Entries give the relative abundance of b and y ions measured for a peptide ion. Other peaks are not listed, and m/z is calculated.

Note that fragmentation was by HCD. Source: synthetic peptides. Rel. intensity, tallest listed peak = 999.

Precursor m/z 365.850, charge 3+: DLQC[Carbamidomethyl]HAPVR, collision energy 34
175.119	580	y1
186.124	40	y3++
229.118	57	b2
274.187	99	y2
290.172	318	y5++
370.187	73	y6++
371.240	999	y3
442.277	918	y4
579.336	460	y5
739.367	124	y6

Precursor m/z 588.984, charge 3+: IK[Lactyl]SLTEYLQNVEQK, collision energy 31
138.089	42	y2++
147.113	450	y1
201.123	999	b3++
252.145	115	y4++
275.171	141	y2
314.207	608	b2
373.196	26	y6++
401.239	155	b3
404.214	524	y3
503.282	433	y4
514.324	58	b4
615.371	134	b5
617.325	352	y5
726.372	15	y12++
744.414	259	b6
745.384	764	y6
826.430	39	y13++
858.468	265	y7
907.477	129	b7
1021.531	115	y8

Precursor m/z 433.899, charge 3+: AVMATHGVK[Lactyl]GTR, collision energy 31
171.113	313	b2
175.119	297	y1
267.156	9	y4++
276.167	84	y2
302.153	19	b3
333.188	72	y3
413.730	467	y7++
464.254	283	y8++
499.773	255	y9++
533.304	134	y4
563.290	1	b11++
565.293	999	y10++
614.827	37	y11++
632.373	76	y5
689.394	526	y6
767.387	2	b8
826.453	144	y7
927.501	38	y8
998.538	17	y9

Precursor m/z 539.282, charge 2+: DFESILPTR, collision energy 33
175.119	999	y1
263.103	380	b2
373.219	538	y3
392.145	126	b3
479.177	50	b4
486.303	464	y4
599.388	239	y5
686.420	801	y6
815.462	656	y7

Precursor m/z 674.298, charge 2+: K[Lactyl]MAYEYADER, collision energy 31
175.119	428	y1
304.162	709	y2
332.164	350	b2
403.201	488	b3
419.188	50	y3
473.201	53	y7++
490.226	95	y4
653.289	209	y5
782.332	257	y6
945.395	378	y7
1016.432	999	y8
1147.472	216	y9

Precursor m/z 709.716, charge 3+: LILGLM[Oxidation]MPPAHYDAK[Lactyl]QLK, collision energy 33
147.113	69	y1
227.175	420	b2
260.197	67	y2
340.259	17	b3
388.255	40	y3
397.281	48	b4
469.253	28	y7++
510.365	5	b5
537.783	54	y8++
573.301	9	y9++
588.372	28	y4
621.828	102	y10++
657.400	6	b6
659.409	95	y5
670.354	999	y11++
735.874	147	y12++
774.436	82	y6
809.392	133	y13++
865.934	37	y14++
894.445	156	y15++
937.499	152	y7
950.987	102	y16++
1007.529	11	y17++
1074.558	134	y8
1145.595	58	y9
1242.648	234	y10
1339.700	564	y11
1470.741	71	y12

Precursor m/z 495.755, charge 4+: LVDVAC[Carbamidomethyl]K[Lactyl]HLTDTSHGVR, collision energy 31
175.119	873	y1
213.160	999	b2
234.638	320	y4++
274.187	157	y2
278.154	209	y5++
328.677	559	y6++
329.174	277	y9+++
331.209	431	y3
436.715	63	y8++
441.565	99	y11+++
468.268	429	y4
498.253	470	b8++
555.300	128	y5
561.786	361	y10++
656.347	332	y6
658.323	170	b6
661.844	105	y11++
771.374	462	y7
872.422	519	y8
933.960	36	y16++
985.506	308	y9
1122.565	276	y10

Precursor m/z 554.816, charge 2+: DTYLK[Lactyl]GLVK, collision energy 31
147.113	999	y1
217.082	520	b2
246.181	195	y2
308.705	17	y5++
347.176	11	b5++
359.265	88	y3
365.247	11	y6++
380.145	159	b3
416.287	546	y4
446.779	161	y7++
493.229	104	b4
616.403	992	y5
693.345	41	b5
729.487	652	y6
892.550	722	y7
993.598	35	y8

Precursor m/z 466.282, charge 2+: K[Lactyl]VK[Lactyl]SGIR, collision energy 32
175.119	152	y1
288.203	15	y2
300.192	152	b2
316.690	36	y5++
345.224	73	y3
366.224	24	y6++
432.257	374	y4
500.308	74	b3
632.373	999	y5
644.361	8	b5
731.441	244	y6
757.445	3	b6

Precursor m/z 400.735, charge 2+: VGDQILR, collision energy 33
157.097	353	b2
175.119	515	y1
272.124	200	b3
288.203	97	y2
401.287	105	y3
529.346	999	y4
626.351	126	b6
644.373	938	y5

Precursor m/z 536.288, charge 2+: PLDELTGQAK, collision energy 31
147.113	459	y1
211.144	436	b2
218.150	179	y2
326.171	408	b3
346.208	36	y3
373.706	24	y7++
403.230	230	y4
455.214	208	b4
487.761	138	y9++
504.278	372	y5
568.298	75	b5
617.362	311	y6
726.367	38	b7
746.404	246	y7
854.425	15	b8
861.431	999	y8
974.515	438	y9

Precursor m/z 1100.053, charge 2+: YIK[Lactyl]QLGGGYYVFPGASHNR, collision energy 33
175.119	234	y1
289.162	75	y2
426.221	69	y3
477.271	371	b3
513.253	119	y4
605.329	124	b4
641.311	77	y6
738.364	999	y7
885.433	627	y8
984.501	231	y9
1147.564	242	y10
1310.628	162	y11
1367.649	99	y12
1424.671	320	y13
1481.692	966	y14
1594.776	379	y15
1722.835	125	y16